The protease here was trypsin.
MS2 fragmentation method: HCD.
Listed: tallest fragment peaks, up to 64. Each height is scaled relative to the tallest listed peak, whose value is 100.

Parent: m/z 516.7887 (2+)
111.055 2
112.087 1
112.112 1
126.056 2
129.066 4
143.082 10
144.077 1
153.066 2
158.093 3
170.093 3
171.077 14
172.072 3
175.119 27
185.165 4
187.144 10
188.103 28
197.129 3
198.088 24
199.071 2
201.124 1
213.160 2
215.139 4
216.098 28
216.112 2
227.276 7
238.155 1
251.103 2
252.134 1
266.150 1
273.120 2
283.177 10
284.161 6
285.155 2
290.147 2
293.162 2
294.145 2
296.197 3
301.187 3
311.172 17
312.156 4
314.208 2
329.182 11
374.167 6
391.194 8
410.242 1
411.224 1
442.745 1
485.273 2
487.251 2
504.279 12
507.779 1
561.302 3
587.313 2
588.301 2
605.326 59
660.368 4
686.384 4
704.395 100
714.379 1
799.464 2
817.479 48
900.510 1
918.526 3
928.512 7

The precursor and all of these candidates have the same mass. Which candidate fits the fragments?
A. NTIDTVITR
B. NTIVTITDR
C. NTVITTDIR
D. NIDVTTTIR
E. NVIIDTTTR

Answer: B
Counting the matched b and y ions gives 6 for A, 10 for B, 6 for C, 2 for D and 2 for E.

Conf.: almost certain, 99%
Ion assignments: imm R-NH3 (112.087), y1-NH3 (158.093), y1 (175.119), int. IV-CO (185.165), int. TI-CO (187.144), a2 (188.103), int. TI-H2O (197.129), b2-H2O (198.088), b2-NH3 (199.071), int. VT (201.124), int. IV (213.160), int. TI (215.139), b2 (216.098), y2-NH3 (273.120), y2 (290.147), int. TIV-H2O (296.197), a3 (301.187), b3-H2O (311.172), b3-NH3 (312.156), int. TIV (314.208), b3 (329.182), y3-NH3 (374.167), y3 (391.194), b4-H2O (410.242), b4-NH3 (411.224), y4-NH3 (487.251), y4 (504.279), precursor-H2O²⁺ (507.779), y5-H2O (587.313), y5-NH3 (588.301), y5 (605.326), y6-H2O (686.384), y6 (704.395), y7-H2O (799.464), y7 (817.479), y8-H2O (900.510), y8 (918.526)